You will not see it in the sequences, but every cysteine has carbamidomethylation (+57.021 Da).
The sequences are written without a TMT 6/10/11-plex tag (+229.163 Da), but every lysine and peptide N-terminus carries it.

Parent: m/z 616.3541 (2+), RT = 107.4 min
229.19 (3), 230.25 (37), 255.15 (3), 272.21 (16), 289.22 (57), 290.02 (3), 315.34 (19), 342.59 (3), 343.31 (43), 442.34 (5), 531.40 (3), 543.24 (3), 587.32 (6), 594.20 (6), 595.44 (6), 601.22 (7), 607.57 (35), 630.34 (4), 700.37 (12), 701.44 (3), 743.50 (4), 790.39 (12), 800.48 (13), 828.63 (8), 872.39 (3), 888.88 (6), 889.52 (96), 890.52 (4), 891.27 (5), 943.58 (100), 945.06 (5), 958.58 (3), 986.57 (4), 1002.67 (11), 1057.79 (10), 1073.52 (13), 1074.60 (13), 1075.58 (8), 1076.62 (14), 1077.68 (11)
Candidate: LPFLQDNR, high
Precursor mass error: +1.0 ppm | Explained intensity: 69% | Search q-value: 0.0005 | Source protein: Proteasome activator protein (PAPYR_2573, A0ABQ8UU96) | Protein positions: 179-186 | Order not shown by the fragments: P2-F3
Annotated peaks: 272.21 (y2-NH3), 289.22 (y2), 315.34 (a1), 343.31 (b1), 587.32 (b3), 607.57 (precursor-H2O²⁺), 700.37 (b4), 701.44 (b4+i), 800.48 (a5), 828.63 (b5), 872.39 (y7-NH3), 889.52 (y7), 890.52 (y7+i), 943.58 (b6), 1057.79 (b7)

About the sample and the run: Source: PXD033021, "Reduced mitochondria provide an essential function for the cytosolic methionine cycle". The sample originates from Paratrimastix pyriformis. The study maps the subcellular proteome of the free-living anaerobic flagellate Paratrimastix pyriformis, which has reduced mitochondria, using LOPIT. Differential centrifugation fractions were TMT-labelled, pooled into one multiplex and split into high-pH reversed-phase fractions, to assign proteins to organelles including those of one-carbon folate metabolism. Experimental condition: material: cells; tmt channels: differential centrifugation subcellular fractions (LOPIT). The sample was digested using trypsin. Fragmentation was carried out by CID, with Orbitrap Fusion as the instrument. Expect fragment mass errors of up to 0.5 m/z.